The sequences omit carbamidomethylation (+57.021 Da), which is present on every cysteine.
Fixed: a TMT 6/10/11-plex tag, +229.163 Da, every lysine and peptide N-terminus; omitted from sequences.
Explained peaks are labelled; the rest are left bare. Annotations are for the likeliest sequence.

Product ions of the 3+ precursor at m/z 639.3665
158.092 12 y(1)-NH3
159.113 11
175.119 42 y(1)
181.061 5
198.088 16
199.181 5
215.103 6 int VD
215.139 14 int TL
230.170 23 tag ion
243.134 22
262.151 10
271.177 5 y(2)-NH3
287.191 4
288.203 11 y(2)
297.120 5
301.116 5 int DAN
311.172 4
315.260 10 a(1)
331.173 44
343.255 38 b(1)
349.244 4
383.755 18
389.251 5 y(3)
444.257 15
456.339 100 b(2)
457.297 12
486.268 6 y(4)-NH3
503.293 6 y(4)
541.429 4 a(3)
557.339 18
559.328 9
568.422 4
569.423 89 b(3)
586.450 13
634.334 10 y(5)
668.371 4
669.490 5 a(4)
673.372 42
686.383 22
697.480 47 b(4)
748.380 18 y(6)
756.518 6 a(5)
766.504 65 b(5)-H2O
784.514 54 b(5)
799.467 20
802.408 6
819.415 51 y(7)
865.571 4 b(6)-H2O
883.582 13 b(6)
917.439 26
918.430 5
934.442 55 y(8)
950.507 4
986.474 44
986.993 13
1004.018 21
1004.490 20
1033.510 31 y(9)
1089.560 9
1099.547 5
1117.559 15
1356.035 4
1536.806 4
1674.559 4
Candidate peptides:
- LLLQSVVDANMNTLR 99%
Modifications: only the fixed ones
Elemental formula: C80[13C]4H147N22[15N]O25S
Explained intensity: 60%
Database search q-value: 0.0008
Source protein: Beta-mannosidase (MANBA, O00462)
Neutral mass: 1915.078 Da

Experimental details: The sample analysed here came from Homo sapiens. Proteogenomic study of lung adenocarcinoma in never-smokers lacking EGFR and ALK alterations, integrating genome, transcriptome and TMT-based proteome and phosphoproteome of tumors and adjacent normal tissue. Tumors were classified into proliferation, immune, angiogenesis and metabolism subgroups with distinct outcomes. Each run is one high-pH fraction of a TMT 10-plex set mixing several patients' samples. Sample details: material: lung tissue; clinical group: never-smoker lung adenocarcinoma without EGFR or ALK alteration; extract: tryptic peptides, high-pH reversed-phase fraction, global proteome; fraction: 7. Protease: trypsin. Fragmentation: HCD; instrument: Q Exactive.